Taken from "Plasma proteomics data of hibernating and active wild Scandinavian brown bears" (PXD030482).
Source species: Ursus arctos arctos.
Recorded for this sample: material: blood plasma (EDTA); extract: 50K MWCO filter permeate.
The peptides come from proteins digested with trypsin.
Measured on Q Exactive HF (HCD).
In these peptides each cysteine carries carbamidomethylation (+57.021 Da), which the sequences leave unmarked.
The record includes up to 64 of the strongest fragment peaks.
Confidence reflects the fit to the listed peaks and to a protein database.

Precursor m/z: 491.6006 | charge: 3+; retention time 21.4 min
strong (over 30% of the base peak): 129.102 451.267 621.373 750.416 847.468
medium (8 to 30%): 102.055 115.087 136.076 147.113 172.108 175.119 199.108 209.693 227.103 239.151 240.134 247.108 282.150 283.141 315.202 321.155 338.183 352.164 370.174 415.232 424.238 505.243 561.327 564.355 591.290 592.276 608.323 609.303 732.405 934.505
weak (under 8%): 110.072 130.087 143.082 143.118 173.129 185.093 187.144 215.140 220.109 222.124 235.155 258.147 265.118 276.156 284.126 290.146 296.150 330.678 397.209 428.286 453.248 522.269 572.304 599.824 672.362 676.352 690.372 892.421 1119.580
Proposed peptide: QKPGQSPEGLIYR, 99%
Formula: C65H105N19O20; Precursor mass error: +1.1 ppm; Share of listed intensity explained: 64%; Bonds covered: 9 of 12; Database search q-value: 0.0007; Protein match: Ig-like domain-containing protein (A0A452TSB7); Protein positions: 63-75; Residues whose order the peaks leave open: Q1-P3, G4-Q5
Annotated peaks:
mz,ion
102.06,E immonium
136.08,Y immonium
175.12,y1
185.09,int SP
199.11,int PE-CO
227.10,int PE
239.15,b2-H2O
240.13,b2-NH3
283.14,int PGQ
284.13,int PEG
321.16,y2-NH3
338.18,y2
370.17,int PGQS
397.21,int PEGL
415.23,y7-H2O++
424.24,y7++
451.27,y3
522.27,b5-NH3
564.36,y4
609.30,b6-NH3
621.37,y5
732.41,y6-H2O
750.42,y6
847.47,y7
892.42,b9-NH3
934.51,y8
1119.58,y10